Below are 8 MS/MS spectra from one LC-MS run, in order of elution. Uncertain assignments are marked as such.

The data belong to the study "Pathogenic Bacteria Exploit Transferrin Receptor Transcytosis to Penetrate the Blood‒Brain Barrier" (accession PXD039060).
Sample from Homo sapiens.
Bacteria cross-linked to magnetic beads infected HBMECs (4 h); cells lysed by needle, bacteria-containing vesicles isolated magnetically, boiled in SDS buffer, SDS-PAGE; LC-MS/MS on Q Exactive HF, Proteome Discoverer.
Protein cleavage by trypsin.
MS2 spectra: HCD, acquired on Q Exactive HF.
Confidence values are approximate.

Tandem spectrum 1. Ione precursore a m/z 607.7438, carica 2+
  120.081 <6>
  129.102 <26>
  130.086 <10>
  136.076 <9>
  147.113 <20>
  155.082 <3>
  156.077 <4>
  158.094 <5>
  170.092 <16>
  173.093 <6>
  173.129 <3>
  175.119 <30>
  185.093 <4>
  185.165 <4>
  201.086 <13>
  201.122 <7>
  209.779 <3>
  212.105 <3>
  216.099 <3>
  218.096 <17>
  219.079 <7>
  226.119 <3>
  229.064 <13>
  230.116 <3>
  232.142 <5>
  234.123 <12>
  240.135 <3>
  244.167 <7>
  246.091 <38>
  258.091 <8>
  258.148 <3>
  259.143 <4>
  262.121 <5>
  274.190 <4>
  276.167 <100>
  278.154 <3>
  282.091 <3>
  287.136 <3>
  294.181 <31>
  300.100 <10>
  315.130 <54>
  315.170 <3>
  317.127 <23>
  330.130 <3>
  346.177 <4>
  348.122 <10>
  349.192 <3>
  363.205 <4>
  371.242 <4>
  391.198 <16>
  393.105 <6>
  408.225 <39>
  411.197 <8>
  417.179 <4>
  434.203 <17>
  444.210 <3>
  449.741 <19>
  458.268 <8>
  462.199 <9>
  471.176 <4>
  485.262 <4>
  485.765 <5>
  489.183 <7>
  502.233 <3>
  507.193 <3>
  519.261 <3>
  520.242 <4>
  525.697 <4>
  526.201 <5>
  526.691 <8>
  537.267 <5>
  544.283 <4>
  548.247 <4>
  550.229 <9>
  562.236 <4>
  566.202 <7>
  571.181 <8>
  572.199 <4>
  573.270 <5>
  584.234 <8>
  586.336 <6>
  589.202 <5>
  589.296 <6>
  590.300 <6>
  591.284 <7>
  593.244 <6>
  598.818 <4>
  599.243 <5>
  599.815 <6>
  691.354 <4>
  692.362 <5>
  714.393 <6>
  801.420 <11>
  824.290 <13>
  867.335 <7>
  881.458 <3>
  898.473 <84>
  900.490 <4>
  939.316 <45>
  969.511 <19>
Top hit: DLEADEEDTR plus a sodium ion in place of a proton (+21.982 Da), site not determined
Est. probability: 0.90
Source protein: Eukaryotic translation initiation factor 2 subunit 2 (EIF2S2, P20042) | Protein positions: 53-62
Peak identities: 158.094 = y1-NH3 | 175.119 = y1 | 201.122 = a2 | 259.143 = y2-NH3 | 276.167 = y2 | 391.198 = y3 | 502.233 = y4-H2O | 520.242 = y4 | 550.229 = y9(2+) | 566.202 = b5 | 824.290 = b7 | 939.316 = b8

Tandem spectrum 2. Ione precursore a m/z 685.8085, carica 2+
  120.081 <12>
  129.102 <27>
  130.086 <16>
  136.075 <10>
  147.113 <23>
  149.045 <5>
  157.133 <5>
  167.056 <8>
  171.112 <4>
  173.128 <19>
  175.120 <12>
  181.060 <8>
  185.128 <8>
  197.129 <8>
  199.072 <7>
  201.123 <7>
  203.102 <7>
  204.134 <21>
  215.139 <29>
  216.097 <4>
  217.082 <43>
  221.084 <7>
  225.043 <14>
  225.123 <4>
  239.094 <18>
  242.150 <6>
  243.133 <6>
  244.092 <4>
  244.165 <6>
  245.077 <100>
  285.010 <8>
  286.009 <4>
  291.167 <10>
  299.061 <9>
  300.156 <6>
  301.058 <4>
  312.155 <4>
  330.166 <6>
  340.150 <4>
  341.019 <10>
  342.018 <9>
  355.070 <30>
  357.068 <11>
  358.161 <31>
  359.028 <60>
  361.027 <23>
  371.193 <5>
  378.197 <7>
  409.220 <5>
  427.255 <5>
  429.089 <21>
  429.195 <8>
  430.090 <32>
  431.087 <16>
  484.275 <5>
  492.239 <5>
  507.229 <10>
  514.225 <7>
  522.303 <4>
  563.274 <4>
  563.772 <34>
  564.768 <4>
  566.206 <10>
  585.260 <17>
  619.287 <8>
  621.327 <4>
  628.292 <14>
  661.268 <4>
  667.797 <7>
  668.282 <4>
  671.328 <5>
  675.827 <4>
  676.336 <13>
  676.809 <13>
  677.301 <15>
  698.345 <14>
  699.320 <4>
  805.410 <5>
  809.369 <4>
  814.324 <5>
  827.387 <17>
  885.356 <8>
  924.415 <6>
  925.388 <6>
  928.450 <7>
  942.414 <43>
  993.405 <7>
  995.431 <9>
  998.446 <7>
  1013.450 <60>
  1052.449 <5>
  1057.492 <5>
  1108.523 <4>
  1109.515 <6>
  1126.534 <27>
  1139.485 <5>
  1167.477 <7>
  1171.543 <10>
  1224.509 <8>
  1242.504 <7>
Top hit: DELADEIANSSGK plus a sodium ion in place of a proton (+21.982 Da), site not determined
Est. probability: 0.90
Source protein: Myosin-9 (MYH9, P35579) | Protein positions: 1704-1716
Peak identities: 129.102 = y1-H2O | 130.086 = y1-NH3 | 147.113 = y1 | 157.133 = LA-CO internal | 185.128 = LA internal | 204.134 = y2 | 215.139 = EL-CO internal | 217.082 = a2 | 225.123 = EL-H2O internal | 243.133 = EL internal | 245.077 = b2 | 291.167 = y3 | 300.156 = LAD internal | 330.166 = a3 | 340.150 = b3-H2O | 358.161 = b3 | 378.197 = y4 | 429.195 = b4 | 492.239 = y5 | 507.229 = y10(2+) | 563.274 = y6 | 563.772 = y11(2+) | 619.287 = y12-H2O(2+) | 628.292 = y12(2+) | 809.369 = y8-H2O | 827.387 = y8 | 925.388 = y9-NH3 | 942.414 = y9 | 993.405 = b9 | 995.431 = y10-H2O | 1013.450 = y10 | 1108.523 = y11-H2O | 1109.515 = y11-NH3 | 1126.534 = y11 | 1139.485 = a11 | 1167.477 = b11 | 1224.509 = b12

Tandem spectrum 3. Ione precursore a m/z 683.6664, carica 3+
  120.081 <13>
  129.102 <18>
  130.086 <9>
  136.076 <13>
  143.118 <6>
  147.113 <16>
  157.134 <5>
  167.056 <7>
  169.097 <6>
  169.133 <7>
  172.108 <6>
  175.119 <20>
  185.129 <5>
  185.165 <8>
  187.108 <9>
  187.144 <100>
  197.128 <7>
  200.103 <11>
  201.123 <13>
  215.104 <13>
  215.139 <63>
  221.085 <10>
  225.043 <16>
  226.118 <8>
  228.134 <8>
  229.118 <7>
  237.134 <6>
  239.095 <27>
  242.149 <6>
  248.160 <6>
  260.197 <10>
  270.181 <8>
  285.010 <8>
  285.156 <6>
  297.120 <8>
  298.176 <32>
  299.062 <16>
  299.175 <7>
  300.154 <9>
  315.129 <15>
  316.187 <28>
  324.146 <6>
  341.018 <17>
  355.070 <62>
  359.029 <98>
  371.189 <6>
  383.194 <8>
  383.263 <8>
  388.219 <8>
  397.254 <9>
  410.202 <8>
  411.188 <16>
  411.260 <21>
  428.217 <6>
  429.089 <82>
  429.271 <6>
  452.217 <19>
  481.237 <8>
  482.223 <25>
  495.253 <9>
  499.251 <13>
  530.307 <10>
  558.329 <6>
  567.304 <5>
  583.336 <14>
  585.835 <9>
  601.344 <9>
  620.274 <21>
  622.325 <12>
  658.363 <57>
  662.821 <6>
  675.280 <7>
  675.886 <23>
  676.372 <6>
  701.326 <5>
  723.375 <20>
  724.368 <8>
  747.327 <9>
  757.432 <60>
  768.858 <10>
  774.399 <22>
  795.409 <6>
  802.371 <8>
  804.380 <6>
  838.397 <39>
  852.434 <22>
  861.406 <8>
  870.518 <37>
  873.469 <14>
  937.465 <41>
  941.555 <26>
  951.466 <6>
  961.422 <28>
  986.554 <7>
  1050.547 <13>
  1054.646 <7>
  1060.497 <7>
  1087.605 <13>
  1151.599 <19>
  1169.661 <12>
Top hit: VDINAPDVDVHGPDWHLK plus a sodium ion in place of a proton (+21.982 Da), site not determined
Est. probability: 0.40
Alternatives: anything else, 0.60
Peak identities: 129.102 = y1-H2O | 130.086 = y1-NH3 | 147.113 = y1 | 187.108 = a2 | 215.104 = b2 | 260.197 = y2 | 397.254 = y3 | 495.253 = y8(2+) | 583.336 = y4 | 662.821 = y11(2+) | 768.858 = y13(2+) | 795.409 = y6 | 804.380 = y14(2+) | 852.434 = y7 | 861.406 = y15(2+) | 961.422 = b9 | 1060.497 = b10

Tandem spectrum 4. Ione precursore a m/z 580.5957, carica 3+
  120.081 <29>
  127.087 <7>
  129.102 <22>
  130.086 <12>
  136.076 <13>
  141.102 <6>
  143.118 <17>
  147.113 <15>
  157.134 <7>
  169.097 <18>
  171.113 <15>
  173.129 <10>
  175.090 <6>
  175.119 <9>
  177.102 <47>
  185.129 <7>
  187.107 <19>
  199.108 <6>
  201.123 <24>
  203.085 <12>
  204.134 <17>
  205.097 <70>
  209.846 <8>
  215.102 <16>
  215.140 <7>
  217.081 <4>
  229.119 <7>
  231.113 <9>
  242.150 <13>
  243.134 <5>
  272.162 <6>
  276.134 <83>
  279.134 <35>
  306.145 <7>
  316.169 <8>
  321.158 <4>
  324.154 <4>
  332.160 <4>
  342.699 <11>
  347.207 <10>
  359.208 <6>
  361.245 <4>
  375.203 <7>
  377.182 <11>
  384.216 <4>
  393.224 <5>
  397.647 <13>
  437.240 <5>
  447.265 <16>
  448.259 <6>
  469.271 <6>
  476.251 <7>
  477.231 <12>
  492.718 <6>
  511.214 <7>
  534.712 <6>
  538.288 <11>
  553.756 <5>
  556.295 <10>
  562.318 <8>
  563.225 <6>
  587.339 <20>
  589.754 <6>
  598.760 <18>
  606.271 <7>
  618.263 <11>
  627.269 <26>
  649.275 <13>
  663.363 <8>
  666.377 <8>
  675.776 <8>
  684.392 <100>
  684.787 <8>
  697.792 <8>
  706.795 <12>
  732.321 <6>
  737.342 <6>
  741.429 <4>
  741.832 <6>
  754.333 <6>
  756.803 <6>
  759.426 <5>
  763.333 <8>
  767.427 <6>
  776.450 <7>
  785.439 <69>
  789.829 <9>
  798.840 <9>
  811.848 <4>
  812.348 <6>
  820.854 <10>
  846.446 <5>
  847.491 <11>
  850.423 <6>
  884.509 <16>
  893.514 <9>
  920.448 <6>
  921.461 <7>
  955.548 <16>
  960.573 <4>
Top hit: VDIDTPDINIEGSEGK with a calcium ion in place of two protons (+37.947 Da); the site is not settled
Est. probability: 0.40
Alternatives: anything else, 0.60
Peak identities: 129.102 = y1-H2O | 130.086 = y1-NH3 | 147.113 = y1 | 187.107 = a2 | 204.134 = y2 | 215.102 = b2 | 477.231 = y5 | 589.754 = y11-H2O(2+) | 598.760 = y11(2+) | 606.271 = y6 | 649.275 = y12(2+) | 697.792 = y13-H2O(2+) | 706.795 = y13(2+) | 754.333 = y14-H2O(2+) | 763.333 = y14(2+) | 811.848 = y15-H2O(2+) | 812.348 = y15-NH3(2+) | 820.854 = y15(2+)

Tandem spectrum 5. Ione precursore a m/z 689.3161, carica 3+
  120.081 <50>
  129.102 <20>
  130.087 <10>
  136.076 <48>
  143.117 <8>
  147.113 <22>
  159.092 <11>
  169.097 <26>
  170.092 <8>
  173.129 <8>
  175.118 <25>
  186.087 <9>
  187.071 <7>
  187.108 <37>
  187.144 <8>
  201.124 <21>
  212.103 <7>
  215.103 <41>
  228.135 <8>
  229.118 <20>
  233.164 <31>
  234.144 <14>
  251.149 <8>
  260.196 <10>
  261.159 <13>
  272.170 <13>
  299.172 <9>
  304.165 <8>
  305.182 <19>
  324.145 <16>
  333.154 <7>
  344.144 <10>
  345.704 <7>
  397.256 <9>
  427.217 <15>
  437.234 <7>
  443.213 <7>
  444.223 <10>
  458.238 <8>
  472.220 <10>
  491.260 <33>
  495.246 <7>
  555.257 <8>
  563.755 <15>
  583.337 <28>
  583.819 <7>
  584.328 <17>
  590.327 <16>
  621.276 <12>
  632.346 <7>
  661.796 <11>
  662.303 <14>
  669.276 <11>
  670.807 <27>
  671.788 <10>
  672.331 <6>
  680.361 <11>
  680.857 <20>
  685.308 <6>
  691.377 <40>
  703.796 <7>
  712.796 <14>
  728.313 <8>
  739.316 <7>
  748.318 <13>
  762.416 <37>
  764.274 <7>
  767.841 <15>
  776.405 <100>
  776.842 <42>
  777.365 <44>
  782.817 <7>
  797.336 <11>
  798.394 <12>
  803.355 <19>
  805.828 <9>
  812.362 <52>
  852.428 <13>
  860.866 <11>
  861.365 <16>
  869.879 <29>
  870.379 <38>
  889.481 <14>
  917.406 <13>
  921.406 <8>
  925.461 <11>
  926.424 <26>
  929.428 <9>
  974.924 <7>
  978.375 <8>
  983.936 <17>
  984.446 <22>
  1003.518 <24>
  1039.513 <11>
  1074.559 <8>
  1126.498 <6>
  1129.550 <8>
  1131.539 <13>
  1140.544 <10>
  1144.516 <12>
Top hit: VDIDAPDVDVHGPDWHLK with a calcium ion in place of two protons (+37.947 Da); the site is not settled
Est. probability: 0.90
Source protein: Neuroblast differentiation-associated protein AHNAK (AHNAK, Q09666)
Peak identities: 129.102 = y1-H2O | 130.087 = y1-NH3 | 147.113 = y1 | 159.092 = imm. W | 187.108 = a2 | 215.103 = b2 | 260.196 = y2 | 344.144 = DID internal | 397.256 = y3 | 443.213 = b4 | 563.755 = y9(2+) | 583.337 = y4 | 621.276 = y10(2+) | 661.796 = y11-H2O(2+) | 662.303 = y11-NH3(2+) | 670.807 = y11(2+) | 728.313 = y12(2+) | 767.841 = y13-H2O(2+) | 776.842 = y13(2+) | 803.355 = y14-H2O(2+) | 812.362 = y14(2+) | 860.866 = y15-H2O(2+) | 861.365 = y15-NH3(2+) | 869.879 = y15(2+) | 870.379 = y15(2+)+i | 917.406 = y16-H2O(2+) | 926.424 = y16(2+) | 974.924 = y17-H2O(2+) | 983.936 = y17(2+) | 984.446 = y17(2+)+i | 1039.513 = b10 | 1126.498 = y9

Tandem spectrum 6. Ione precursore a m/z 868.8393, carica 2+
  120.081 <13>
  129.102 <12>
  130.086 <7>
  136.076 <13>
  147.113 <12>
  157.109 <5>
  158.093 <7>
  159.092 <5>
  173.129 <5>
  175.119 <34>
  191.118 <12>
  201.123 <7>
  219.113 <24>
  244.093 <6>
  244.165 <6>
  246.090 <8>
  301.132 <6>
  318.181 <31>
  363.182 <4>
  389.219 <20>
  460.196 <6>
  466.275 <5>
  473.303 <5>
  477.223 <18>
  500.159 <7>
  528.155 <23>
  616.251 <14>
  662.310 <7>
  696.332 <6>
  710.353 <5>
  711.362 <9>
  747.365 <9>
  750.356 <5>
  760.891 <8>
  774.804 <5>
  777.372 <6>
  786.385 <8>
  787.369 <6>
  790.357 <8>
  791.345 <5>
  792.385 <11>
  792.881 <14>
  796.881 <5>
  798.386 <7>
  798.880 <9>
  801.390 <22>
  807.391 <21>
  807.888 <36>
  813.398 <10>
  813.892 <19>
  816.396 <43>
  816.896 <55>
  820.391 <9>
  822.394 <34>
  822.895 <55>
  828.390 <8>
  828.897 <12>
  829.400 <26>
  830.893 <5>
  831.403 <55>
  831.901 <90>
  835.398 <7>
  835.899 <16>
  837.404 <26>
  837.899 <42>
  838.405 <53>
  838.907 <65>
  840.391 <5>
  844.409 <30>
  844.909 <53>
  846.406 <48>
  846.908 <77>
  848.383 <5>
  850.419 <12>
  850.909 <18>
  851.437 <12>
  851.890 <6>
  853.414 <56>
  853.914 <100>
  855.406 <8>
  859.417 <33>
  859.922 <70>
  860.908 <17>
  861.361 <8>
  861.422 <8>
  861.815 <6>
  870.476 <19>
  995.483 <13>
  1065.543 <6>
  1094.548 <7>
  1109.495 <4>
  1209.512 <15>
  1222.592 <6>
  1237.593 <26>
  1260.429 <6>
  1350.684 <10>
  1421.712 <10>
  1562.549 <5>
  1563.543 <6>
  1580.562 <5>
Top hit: MGGMEGPFGGGMENMGR, carrying a sodium ion in place of a proton (+21.982 Da) at an undetermined site
Est. probability: 0.40
Alternatives: anything else, 0.60
Peak identities: 120.081 = imm. F | 157.109 = y1-H2O | 158.093 = y1-NH3 | 175.119 = y1 | 246.090 = b3 | 363.182 = y3 | 460.196 = y4-NH3 | 477.223 = y4 | 500.159 = a5 | 528.155 = b5 | 774.804 = y15(2+) | 1209.512 = y12 | 1562.549 = b16 | 1563.543 = b16+i

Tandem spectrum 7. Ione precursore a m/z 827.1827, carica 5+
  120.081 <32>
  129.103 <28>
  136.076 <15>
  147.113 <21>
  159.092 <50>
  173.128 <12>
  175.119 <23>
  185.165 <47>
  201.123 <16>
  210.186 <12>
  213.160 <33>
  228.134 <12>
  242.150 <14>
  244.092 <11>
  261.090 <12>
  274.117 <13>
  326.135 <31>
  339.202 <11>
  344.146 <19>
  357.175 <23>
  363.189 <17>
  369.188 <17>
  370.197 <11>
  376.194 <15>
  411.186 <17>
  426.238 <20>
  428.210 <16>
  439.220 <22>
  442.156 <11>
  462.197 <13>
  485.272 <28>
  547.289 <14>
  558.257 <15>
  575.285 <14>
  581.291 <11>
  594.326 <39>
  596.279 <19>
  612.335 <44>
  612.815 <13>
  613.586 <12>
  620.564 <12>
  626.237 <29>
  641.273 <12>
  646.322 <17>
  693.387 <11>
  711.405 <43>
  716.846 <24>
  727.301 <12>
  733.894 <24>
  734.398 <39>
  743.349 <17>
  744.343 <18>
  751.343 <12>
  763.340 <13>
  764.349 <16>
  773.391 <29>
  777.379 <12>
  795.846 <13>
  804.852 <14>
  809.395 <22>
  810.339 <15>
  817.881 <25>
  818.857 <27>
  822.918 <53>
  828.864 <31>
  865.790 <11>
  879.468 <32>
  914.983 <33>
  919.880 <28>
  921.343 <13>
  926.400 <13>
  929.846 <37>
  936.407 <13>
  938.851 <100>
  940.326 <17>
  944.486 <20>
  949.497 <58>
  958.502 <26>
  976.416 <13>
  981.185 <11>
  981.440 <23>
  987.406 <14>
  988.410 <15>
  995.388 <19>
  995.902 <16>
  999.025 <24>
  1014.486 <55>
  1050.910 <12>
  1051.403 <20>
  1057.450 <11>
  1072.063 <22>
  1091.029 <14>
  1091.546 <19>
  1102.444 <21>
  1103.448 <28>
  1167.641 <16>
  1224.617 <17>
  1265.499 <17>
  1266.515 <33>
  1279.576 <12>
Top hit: LVLGTHTSDEQNHLVIASVQLPNDDAQFDASHYDSEK with a calcium ion in place of two protons (+37.947 Da) (unlocalised)
Est. probability: 0.40
Alternatives: anything else, 0.60
Peak identities: 120.081 = imm. F | 129.103 = y1-H2O | 136.076 = imm. Y | 147.113 = y1 | 185.165 = a2 | 213.160 = b2 | 339.202 = QLP internal | 363.189 = y3 | 462.197 = AQFD internal | 626.237 = y16(3+) | 641.273 = y5 | 716.846 = b13(2+) | 773.391 = b14(2+) | 822.918 = b15(2+) | 879.468 = b16(2+) | 914.983 = b17(2+) | 929.846 = y16-H2O(2+) | 936.407 = y8 | 938.851 = y16(2+) | 949.497 = b18-H2O(2+) | 958.502 = b18(2+) | 995.388 = y17(2+) | 999.025 = b19-H2O(2+) | 1050.910 = y18-NH3(2+) | 1051.403 = y18-NH3(2+)+i | 1072.063 = b20(2+)

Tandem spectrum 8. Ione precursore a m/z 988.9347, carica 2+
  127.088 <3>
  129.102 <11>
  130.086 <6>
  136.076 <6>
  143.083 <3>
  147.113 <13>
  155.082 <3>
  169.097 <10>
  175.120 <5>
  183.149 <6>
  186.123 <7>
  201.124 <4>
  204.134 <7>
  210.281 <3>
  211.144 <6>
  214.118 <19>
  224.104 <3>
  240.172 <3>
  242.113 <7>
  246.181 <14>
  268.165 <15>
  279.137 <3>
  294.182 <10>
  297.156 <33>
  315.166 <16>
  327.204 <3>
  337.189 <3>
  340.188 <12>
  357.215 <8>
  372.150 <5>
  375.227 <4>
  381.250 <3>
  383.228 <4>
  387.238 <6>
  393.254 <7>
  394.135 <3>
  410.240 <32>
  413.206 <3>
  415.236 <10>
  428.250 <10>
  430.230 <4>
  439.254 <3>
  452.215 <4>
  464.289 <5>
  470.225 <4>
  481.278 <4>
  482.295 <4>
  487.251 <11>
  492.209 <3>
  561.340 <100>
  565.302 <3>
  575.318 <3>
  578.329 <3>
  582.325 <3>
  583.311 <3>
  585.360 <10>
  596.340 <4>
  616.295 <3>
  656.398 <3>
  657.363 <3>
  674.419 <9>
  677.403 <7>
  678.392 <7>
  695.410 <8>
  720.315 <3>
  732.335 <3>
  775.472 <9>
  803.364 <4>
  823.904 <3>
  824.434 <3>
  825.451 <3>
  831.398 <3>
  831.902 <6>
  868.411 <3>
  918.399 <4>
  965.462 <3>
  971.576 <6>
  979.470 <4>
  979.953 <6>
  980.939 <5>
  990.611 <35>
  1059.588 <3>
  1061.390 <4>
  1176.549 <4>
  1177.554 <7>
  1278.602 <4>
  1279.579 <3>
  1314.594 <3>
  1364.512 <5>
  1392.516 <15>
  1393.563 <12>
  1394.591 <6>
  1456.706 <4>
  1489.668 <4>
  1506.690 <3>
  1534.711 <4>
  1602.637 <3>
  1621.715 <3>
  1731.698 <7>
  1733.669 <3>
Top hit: AANDAGYFNDEMAPIEVK, carrying a sodium ion in place of a proton (+21.982 Da) at an undetermined site
Est. probability: 0.90
Source protein: 3-ketoacyl-CoA thiolase, mitochondrial (ACAA2, P42765) | Protein positions: 192-209
Peak identities: 129.102 = y1-H2O | 130.086 = y1-NH3 | 136.076 = imm. Y | 143.083 = b2 | 147.113 = y1 | 246.181 = y2 | 357.215 = y3-H2O | 372.150 = b4 | 375.227 = y3 | 585.360 = y5 | 656.398 = y6 | 803.364 = y14(2+) | 1061.390 = b10 | 1314.594 = y11 | 1364.512 = a13 | 1392.516 = b13 | 1534.711 = y13 | 1602.637 = b15 | 1731.698 = b16